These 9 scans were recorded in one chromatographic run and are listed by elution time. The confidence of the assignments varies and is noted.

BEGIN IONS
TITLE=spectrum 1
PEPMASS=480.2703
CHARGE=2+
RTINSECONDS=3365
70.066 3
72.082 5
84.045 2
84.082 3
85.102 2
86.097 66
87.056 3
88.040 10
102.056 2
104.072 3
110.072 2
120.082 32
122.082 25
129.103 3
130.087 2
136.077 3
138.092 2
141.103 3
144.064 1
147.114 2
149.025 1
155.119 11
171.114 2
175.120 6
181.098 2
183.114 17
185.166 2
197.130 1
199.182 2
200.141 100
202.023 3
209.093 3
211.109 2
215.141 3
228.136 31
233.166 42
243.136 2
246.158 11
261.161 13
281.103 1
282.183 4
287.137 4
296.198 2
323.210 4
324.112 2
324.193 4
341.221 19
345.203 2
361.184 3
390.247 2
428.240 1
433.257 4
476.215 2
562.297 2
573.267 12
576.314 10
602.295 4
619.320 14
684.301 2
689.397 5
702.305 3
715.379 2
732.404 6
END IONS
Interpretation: NLLGESK(+43.01)R
Assignment confidence: high
Fragment ions: y1 (175.120) | y3 (433.257) | y4 (562.297) | y5 (619.320) | y6 (732.404) | b2 (228.136) | b3 (341.221) | y5-NH3 (602.295) | y6-NH3 (715.379) | b2-NH3 (211.109) | b3-H2O (323.210) | b3-NH3 (324.193) | a1 (87.056) | a2 (200.141) | int(LG) (171.114) | immonium E-H2O (84.045) | immonium L/I (86.097) | immonium E (102.056)

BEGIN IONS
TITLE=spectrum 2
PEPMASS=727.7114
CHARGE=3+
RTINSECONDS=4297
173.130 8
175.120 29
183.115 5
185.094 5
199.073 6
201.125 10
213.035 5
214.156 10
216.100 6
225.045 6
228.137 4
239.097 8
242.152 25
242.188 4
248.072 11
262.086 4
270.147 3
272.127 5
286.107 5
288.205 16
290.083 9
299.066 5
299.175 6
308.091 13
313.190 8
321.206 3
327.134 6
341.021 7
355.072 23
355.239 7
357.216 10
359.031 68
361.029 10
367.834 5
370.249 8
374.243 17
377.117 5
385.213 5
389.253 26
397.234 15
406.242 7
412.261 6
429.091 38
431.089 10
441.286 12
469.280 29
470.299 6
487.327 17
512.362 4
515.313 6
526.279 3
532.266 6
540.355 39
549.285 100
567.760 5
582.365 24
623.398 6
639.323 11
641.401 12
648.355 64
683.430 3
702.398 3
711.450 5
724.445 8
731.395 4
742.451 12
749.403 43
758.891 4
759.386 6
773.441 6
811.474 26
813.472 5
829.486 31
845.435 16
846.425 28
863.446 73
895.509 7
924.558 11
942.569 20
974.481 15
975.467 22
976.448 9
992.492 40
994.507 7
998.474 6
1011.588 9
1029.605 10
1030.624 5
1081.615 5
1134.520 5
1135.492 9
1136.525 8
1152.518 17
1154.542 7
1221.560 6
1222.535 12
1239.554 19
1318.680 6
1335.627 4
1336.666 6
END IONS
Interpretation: KLQAVTTSLSC(+57.02)ENTVC(+57.02)TLR
Assignment confidence: very high
Fragment ions: y1 (175.120) | y2 (288.205) | y3 (389.253) | y4 (549.285) | y5 (648.355) | y6 (749.403) | y7 (863.446) | y8 (992.492) | y9 (1152.518) | y10 (1239.554) | b2 (242.188) | b3 (370.249) | b4 (441.286) | b5 (540.355) | b6 (641.401) | b6^2 (321.206) | b7 (742.451) | b8 (829.486) | b9 (942.569) | b10 (1029.605) | b12 (1318.680) | y6-H2O (731.395) | y7-H2O (845.435) | y7-NH3 (846.425) | y8-H2O (974.481) | y8-NH3 (975.467) | y9-H2O (1134.520) | y9-NH3 (1135.492) | y9-H2O^2 (567.760) | y10-NH3 (1222.535) | b6-H2O (623.398) | b7-H2O (724.445) | b8-H2O (811.474) | b8-H2O^2 (406.242) | b9-H2O (924.558) | b10-H2O (1011.588) | a5 (512.362) | int(VT-CO) (173.130) | int(VT-H2O) (183.115) | int(VT) (201.125) | int(LQ-CO) (214.156) | int(NT) (216.100) | int(LQ) (242.152) | int(SC(+57.02)) (248.072) | int(C(+57.02)T) (262.086) | int(C(+57.02)E) (290.083) | int(QAV) (299.175) | int(LQA) (313.190) | int(SC(+57.02)E) (377.117) | int(LQAV) (412.261)

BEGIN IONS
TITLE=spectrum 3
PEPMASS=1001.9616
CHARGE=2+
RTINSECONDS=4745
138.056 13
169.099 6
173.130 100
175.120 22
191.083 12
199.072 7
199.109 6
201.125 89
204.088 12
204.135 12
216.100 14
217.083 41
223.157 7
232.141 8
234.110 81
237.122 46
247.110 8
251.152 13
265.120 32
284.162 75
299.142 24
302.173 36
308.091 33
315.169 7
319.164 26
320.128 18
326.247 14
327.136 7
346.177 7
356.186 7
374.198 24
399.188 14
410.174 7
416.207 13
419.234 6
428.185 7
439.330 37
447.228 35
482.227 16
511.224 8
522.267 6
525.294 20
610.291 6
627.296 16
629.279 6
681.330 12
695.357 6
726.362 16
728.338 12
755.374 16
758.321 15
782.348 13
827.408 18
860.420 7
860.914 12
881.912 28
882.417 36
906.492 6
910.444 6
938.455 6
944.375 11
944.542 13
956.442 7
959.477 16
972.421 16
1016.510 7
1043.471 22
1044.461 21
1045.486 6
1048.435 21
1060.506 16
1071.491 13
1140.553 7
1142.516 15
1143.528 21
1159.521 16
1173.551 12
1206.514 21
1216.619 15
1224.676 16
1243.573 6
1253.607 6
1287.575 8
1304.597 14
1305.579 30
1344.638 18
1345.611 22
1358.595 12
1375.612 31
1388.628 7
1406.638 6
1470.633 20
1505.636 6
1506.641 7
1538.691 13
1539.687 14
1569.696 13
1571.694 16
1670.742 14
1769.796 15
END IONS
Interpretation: TVTYYADETGFHADVVTN
Assignment confidence: very high
Fragment ions: y2 (234.110) | y7 (755.374) | y9 (959.477) | y10 (1060.506) | y12 (1304.597) | y13 (1375.612) | y14 (1538.691) | b2 (201.125) | b3 (302.173) | b9 (1044.461) | b14 (1571.694) | b15 (1670.742) | b16 (1769.796) | y2-H2O (216.100) | y2-NH3 (217.083) | y3-H2O (315.169) | y10-NH3 (1043.471) | y12-NH3 (1287.575) | y13-NH3 (1358.595) | b3-H2O (284.162) | b4-H2O (447.228) | b5-H2O (610.291) | b6-H2O (681.330) | a2 (173.130) | int(TYY-H2O) (410.174) | int(TYY) (428.185) | y14 iso1 (1539.687)

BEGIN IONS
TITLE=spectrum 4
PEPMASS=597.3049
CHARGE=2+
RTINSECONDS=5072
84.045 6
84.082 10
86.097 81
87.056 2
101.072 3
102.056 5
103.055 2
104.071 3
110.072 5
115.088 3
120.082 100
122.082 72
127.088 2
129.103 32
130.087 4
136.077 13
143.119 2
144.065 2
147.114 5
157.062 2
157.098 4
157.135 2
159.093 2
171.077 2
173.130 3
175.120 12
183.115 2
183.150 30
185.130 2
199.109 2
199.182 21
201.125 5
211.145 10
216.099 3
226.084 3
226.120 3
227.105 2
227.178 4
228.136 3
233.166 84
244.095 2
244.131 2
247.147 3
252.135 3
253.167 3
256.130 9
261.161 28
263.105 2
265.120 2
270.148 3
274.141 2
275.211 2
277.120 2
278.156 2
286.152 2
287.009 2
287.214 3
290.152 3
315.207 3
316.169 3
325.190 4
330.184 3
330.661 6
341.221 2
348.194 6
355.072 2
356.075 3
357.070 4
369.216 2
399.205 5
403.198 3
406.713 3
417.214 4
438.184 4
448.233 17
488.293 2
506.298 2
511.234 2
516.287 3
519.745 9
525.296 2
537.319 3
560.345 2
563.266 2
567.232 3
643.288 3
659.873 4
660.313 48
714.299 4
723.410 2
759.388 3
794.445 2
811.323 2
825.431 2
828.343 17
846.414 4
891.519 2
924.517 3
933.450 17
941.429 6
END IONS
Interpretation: FLSSVPN(+0.98)SWR
Assignment confidence: very high
Fragment ions: y1 (175.120) | y3 (448.233) | y4 (563.266) | y5 (660.313) | y5^2 (330.661) | y6 (759.388) | y7 (846.414) | y8 (933.450) | b2 (261.161) | b3 (348.194) | y5-NH3 (643.288) | b3-H2O (330.184) | b4-H2O (417.214) | b5-H2O (516.287) | a2 (233.166) | int(LS-CO) (173.130) | int(LS-H2O) (183.115) | int(LS) (201.125) | int(SSV-H2O) (256.130) | int(SSV) (274.141) | immonium L/I (86.097) | immonium F (120.082) | immonium W (159.093)

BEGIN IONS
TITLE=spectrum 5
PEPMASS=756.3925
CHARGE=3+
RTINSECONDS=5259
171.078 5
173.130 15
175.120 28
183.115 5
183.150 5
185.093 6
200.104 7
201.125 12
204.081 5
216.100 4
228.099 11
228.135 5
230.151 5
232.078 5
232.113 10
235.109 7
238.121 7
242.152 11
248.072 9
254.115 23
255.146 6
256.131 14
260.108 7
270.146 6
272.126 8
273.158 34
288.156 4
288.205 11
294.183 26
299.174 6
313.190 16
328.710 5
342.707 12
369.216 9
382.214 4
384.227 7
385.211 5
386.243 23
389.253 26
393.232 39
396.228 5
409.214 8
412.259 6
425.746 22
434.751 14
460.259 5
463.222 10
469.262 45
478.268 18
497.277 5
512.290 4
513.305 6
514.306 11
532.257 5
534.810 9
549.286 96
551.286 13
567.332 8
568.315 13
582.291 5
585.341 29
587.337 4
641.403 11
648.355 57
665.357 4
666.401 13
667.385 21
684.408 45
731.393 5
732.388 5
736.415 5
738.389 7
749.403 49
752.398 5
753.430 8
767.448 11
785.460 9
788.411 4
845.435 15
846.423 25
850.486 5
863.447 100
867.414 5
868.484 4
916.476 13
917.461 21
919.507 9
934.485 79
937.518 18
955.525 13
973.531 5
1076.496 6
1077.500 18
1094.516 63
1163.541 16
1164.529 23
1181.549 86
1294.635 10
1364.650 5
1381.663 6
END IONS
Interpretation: (+43.01)-TKLQAVTTSLSC(+57.02)ANTVC(+57.02)TLR
Assignment confidence: moderate
Alternative assignments: TK(+43.01)LQAVTTSLSC(+57.02)ANTVC(+57.02)TLR [very low]
Fragment ions, assuming the first: y1 (175.120) | y2 (288.205) | y3 (389.253) | y4 (549.286) | y5 (648.355) | y6 (749.403) | y7 (863.447) | y8 (934.485) | y9 (1094.516) | y10 (1181.549) | y11 (1294.635) | y12 (1381.663) | b2 (273.158) | b3 (386.243) | b4 (514.306) | b5 (585.341) | b6 (684.408) | b6^2 (342.707) | b7 (785.460) | b7^2 (393.232) | b9 (973.531) | b11^2 (587.337) | y4-NH3 (532.257) | y6-H2O (731.393) | y7-H2O (845.435) | y7-NH3 (846.423) | y8-H2O (916.476) | y8-NH3 (917.461) | y9-H2O (1076.496) | y9-NH3 (1077.500) | y10-H2O (1163.541) | y10-NH3 (1164.529) | y12-NH3 (1364.650) | b2-H2O (255.146) | b2-NH3 (256.131) | b3-NH3 (369.216) | b4-NH3 (497.277) | b5-H2O (567.332) | b5-NH3 (568.315) | b6-H2O (666.401) | b6-NH3 (667.385) | b7-H2O (767.448) | b7-H2O^2 (384.227) | b8-H2O^2 (434.751) | b9-H2O (955.525) | b9-H2O^2 (478.268) | b10-H2O^2 (534.810) | int(VT-CO) (173.130) | int(VT-H2O) (183.115) | int(QA) (200.104) | int(VT) (201.125) | int(C(+57.02)A-CO) (204.081) | int(NT) (216.100) | int(C(+57.02)A) (232.078) | int(VC(+57.02)-CO) (232.113) | int(LQ) (242.152) | int(SC(+57.02)) (248.072) | int(VC(+57.02)) (260.108) | int(SLS-H2O) (270.146) | int(SLS) (288.156) | int(QAV) (299.174) | int(LQA) (313.190) | int(LQAV) (412.259)

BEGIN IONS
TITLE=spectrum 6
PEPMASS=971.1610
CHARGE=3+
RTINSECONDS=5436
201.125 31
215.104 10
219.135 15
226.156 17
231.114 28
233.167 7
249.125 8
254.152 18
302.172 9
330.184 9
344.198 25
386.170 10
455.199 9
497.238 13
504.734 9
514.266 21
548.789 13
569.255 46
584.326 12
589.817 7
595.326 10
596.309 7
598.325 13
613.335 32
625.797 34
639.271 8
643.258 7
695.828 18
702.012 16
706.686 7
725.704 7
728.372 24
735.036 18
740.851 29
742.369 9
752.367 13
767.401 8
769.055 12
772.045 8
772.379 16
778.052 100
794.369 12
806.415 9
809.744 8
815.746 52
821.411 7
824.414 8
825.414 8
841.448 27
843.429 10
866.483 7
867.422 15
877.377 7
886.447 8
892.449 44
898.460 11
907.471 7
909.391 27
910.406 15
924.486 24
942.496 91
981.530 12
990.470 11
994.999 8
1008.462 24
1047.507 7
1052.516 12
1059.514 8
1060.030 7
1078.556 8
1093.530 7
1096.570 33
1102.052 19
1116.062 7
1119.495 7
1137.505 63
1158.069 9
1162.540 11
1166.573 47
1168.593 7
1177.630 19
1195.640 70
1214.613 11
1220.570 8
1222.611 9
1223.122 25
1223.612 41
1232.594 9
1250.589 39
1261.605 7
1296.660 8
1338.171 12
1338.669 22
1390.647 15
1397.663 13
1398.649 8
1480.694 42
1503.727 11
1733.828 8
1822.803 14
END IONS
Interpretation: VDGNKVDLTPGVPYSHTAHDVELFTVT
Assignment confidence: very high
Fragment ions: y2 (219.135) | b2 (215.104) | b4 (386.170) | b5 (514.266) | b6 (613.335) | b8 (841.448) | b9 (942.496) | b11 (1096.570) | b11^2 (548.789) | b12 (1195.640) | b12^2 (598.325) | b19^2 (994.999) | b20^2 (1052.516) | b21^2 (1102.052) | b22^2 (1166.573) | b23^2 (1223.122) | b24^2 (1296.660) | y2-H2O (201.125) | y3-H2O (302.172) | y11-H2O (1214.613) | b5-NH3 (497.238) | b5-NH3^2 (249.125) | b6-H2O (595.326) | b6-NH3 (596.309) | b8-NH3 (824.414) | b9-H2O (924.486) | b11-H2O (1078.556) | b12-H2O (1177.630) | b21-NH3^2 (1093.530) | b22-NH3^2 (1158.069) | b25-H2O^2 (1338.171) | b25-NH3^2 (1338.669) | int(PGV) (254.152) | b8-NH3 iso1 (825.414)

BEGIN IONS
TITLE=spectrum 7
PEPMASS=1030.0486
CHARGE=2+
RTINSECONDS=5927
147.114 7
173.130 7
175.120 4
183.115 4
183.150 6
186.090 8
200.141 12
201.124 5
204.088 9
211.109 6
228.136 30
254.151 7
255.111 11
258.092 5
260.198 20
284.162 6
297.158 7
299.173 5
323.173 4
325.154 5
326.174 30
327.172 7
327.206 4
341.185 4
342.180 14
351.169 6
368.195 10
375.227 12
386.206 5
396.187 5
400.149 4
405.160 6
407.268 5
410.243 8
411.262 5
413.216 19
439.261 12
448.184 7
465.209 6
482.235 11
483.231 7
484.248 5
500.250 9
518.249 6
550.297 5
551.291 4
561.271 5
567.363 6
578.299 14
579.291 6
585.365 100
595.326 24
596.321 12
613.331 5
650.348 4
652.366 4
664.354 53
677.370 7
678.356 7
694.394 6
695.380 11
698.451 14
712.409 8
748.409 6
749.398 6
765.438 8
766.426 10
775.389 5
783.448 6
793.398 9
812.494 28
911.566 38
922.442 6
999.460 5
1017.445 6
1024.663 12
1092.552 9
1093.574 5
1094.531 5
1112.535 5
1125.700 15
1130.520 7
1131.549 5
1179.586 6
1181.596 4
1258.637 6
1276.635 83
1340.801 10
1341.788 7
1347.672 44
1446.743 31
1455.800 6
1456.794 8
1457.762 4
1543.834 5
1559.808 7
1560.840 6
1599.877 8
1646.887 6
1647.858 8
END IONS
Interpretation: NLNASIVAPSGLEEPC(+57.02)FLK
Assignment confidence: high
Fragment ions: y1 (147.114) | y2 (260.198) | y3 (407.268) | y5 (664.354) | y6 (793.398) | y7 (922.442) | y9 (1092.552) | y10 (1179.586) | y11 (1276.635) | y12 (1347.672) | y13 (1446.743) | b2 (228.136) | b3 (342.180) | b4 (413.216) | b5 (500.250) | b6 (613.331) | b7 (712.409) | b8 (783.448) | y6-H2O (775.389) | b2-NH3 (211.109) | b3-NH3 (325.154) | b4-NH3 (396.187) | b5-H2O (482.235) | b6-H2O (595.326) | b7-H2O (694.394) | b7-NH3 (695.380) | b8-H2O (765.438) | a2 (200.141) | int(SI-CO) (173.130) | int(SI-H2O) (183.115) | int(NA) (186.090) | int(SI) (201.124) | int(PC(+57.02)) (258.092) | int(LNA) (299.173) | int(LNAS) (386.206) | int(PC(+57.02)F) (405.160) | int(PC(+57.02)FL) (518.249)

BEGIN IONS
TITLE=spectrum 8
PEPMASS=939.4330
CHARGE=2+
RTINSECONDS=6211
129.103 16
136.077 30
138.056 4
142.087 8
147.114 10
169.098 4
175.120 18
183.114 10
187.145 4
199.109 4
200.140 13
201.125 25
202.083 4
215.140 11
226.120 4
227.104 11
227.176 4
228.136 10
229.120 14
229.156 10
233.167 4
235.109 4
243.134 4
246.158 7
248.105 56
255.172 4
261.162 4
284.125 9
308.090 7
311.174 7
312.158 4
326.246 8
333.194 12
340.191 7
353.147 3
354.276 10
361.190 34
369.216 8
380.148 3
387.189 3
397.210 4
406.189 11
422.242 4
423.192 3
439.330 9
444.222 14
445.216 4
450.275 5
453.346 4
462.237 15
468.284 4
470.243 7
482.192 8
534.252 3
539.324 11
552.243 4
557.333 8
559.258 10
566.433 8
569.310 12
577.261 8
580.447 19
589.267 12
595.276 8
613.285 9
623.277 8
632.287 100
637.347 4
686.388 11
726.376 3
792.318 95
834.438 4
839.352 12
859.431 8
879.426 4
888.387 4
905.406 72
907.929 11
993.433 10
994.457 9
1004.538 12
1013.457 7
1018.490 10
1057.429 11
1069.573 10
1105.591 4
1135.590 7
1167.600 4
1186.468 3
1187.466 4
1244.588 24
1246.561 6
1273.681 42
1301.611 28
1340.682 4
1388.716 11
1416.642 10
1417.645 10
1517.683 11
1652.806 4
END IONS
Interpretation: (+43.01)-GFITDGPEILC(+57.02)PEC(+57.02)AR
Assignment confidence: high
Fragment ions: y1 (175.120) | y2 (246.158) | y3 (406.189) | y5 (632.287) | y6 (792.318) | y7 (905.406) | y8 (1018.490) | y10 (1244.588) | y11 (1301.611) | y12 (1416.642) | y13 (1517.683) | b2 (248.105) | b3 (361.190) | b4 (462.237) | b5 (577.261) | b5-H2O (559.258) | a3 (333.194) | int(IT-CO) (187.145) | int(PE-CO) (199.109) | int(IT) (215.140) | int(PE) (227.104) | int(IL) (227.176) | int(FI-CO) (233.167) | int(EI) (243.134) | int(FI) (261.162) | int(GPE) (284.125) | int(PEI) (340.191) | int(ITDG) (387.189) | int(GPEI) (397.210) | y12 iso1 (1417.645)

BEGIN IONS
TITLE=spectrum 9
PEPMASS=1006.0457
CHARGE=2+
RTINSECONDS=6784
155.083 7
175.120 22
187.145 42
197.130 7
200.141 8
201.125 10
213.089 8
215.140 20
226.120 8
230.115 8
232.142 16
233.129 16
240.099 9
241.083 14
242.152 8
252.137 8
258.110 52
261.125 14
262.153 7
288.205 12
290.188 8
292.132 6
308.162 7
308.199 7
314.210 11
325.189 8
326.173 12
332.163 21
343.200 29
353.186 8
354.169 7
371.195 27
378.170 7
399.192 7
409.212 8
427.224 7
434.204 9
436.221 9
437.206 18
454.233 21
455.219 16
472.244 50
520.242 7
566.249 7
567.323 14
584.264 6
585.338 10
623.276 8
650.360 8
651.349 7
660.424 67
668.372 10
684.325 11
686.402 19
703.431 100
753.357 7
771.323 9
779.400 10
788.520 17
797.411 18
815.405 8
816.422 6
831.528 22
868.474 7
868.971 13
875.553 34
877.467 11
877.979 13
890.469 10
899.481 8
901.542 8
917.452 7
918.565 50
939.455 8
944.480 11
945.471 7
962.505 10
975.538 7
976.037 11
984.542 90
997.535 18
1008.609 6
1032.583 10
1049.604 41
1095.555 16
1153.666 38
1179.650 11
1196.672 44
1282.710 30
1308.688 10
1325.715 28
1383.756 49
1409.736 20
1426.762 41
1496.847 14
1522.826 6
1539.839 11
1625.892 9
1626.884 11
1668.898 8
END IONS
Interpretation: TIQELTEFMSKPFK(+43.01)IR
Assignment confidence: moderate
Alternative assignments: TIQELTEFMSK(+43.01)PFKIR [very low]
Fragment ions, assuming the first: y1 (175.120) | y2 (288.205) | y5 (703.431) | y6 (831.528) | y7 (918.565) | y8 (1049.604) | y9 (1196.672) | y10 (1325.715) | y11 (1426.762) | y12 (1539.839) | y13 (1668.898) | b2 (215.140) | b3 (343.200) | b4 (472.244) | y5-NH3 (686.402) | y8-NH3 (1032.583) | y9-NH3 (1179.650) | y10-NH3 (1308.688) | y11-NH3 (1409.736) | y12-NH3 (1522.826) | y14-NH3^2 (890.469) | b2-H2O (197.130) | b3-H2O (325.189) | b3-NH3 (326.173) | b4-H2O (454.233) | b4-NH3 (455.219) | b5-H2O (567.323) | b6-H2O (668.372) | b7-H2O (797.411) | b8-H2O (944.480) | b8-NH3 (945.471) | a2 (187.145) | prec-NH3^2 (997.535) | int(QE-CO) (230.115) | int(QE-H2O) (240.099) | int(IQ) (242.152) | int(QE) (258.110) | int(IQE-H2O) (353.186) | int(IQE) (371.195) | int(TEF) (378.170)

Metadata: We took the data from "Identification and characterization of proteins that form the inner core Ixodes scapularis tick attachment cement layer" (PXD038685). Organisms in this study: Ixodes scapularis and Oryctolagus cuniculus. Laser-captured cement from skin cryosections extracted in urea buffer, reduced (TCEP), alkylated (iodoacetamide), trypsin-digested in solution; nanoflow reversed-phase C18 LC-MS/MS on Easy NanoLC II with Q Exactive, searched against tick and rabbit proteins. Recorded for this sample: extract: urea protein extract, trypsin digest. The protease here was trypsin. Recorded on Q Exactive HF.